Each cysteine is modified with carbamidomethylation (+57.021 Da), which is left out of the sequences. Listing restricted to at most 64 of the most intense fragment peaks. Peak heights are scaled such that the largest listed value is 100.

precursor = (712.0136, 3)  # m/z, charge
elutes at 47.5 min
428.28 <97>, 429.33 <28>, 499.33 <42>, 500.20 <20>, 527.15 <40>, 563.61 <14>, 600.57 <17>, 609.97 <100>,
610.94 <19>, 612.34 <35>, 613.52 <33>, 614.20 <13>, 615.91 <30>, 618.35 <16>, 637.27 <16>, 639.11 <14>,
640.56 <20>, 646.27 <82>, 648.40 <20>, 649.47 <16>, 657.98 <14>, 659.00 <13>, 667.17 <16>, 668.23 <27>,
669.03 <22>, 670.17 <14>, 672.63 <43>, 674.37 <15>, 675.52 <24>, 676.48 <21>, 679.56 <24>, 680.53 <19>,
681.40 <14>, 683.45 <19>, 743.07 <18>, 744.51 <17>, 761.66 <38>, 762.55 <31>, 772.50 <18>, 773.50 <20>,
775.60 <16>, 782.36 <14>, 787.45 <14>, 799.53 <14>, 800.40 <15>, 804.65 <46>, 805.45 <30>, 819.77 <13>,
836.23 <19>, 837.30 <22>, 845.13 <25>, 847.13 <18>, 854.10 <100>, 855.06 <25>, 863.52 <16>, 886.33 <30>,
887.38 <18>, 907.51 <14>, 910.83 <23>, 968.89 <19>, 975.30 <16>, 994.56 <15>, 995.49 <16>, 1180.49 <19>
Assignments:
428.28: y4
429.33: y4 M+1
499.33: y5
527.15: b5
612.34: y6
614.20: b6
615.91: b12-H2O++ or y11-H2O++
668.23: y12++
761.66: b14++
772.50: y7
782.36: b8-NH3
799.53: b8
804.65: y15++
854.10: y16++ or b16++
886.33: y8 or b9
975.30: y18++
994.56: b19++
Call: GQEIVSNASCTTNCLAPLAK (0.99)
Modified residues: only the fixed ones
Monoisotopic mass: 2133.0194 Da
Cleavages seen: 9 of 19
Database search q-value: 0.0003
Neutral mass: 2133.019 Da
Residues the ladder does not order: G1-Q2, E3-V5, N7-A8, S9-N13, P17-A19

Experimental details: The sample under study is from Trypanosoma cruzi Dm28c. Affinity-purified proteins were run into 4–12% NuPAGE gel, silver-stained, excised and digested in-gel with trypsin; peptides were analysed by nano LC-MS/MS on C18 with an Orbitrap (data-dependent CID). The peptides result from digestion with trypsin. Acquisition instrument: LTQ Orbitrap XL ETD. Fragments were measured at unit resolution, so match them within 0.5 m/z.